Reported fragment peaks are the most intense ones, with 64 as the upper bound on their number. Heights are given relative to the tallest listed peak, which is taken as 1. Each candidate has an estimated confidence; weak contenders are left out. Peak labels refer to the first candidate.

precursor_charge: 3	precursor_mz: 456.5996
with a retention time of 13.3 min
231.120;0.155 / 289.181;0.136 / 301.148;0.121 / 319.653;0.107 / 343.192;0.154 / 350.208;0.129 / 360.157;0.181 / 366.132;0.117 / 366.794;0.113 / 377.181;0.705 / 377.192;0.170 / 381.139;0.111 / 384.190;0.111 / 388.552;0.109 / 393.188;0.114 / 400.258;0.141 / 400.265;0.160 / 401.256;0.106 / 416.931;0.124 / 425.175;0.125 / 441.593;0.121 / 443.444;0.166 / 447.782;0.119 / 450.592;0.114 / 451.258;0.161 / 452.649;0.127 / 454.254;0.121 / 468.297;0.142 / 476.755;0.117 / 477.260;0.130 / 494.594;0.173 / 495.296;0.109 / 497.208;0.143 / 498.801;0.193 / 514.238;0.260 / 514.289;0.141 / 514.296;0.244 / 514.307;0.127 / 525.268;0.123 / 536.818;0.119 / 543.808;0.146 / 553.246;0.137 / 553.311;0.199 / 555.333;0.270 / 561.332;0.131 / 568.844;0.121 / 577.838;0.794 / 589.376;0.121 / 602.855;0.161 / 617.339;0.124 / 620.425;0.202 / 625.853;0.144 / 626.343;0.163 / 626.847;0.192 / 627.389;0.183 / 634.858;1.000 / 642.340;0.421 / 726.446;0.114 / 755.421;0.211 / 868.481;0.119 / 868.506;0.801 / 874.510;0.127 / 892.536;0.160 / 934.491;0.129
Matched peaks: {"377.181": "y_3 +PNF", "514.238": "y_4 +H", "642.340": "y_5 +K", "755.421": "y_6 +I", "868.506": "y_7 +I", "498.801": "y_8^2 +K", "577.838": "y_10^2 +SA", "634.858": "y_11^2 +N", "301.148": "b_3 +VNS", "726.446": "b_7", "360.157": "y_3-17", "497.208": "y_4-17", "568.844": "y_10-18^2", "625.853": "y_11-18^2", "626.343": "y_11-17^2", "450.592": "precursor-18^3", "400.258": "int(SAKI)", "477.260": "int(KHPN)", "626.847": "y_11-17^2 iso1"}
Sequences that fit:
1. VNSAKIIKHPNF, 99%
Mods: none
Elemental formula: C63H102N18O16
Monoisotopic mass: 1366.7721 Da
Intensity explained: 48%
Bonds covered: 9 of 11
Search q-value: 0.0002
Precursor neutral mass: 1366.777 Da
Order not shown by the fragments: P10-F12

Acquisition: Sample species: Mus musculus. Recorded for this sample: material: pancreas; extract: endogenous peptide extract. Take into account that no protease digestion was applied to these peptides. Spectra were acquired on timsTOF HT.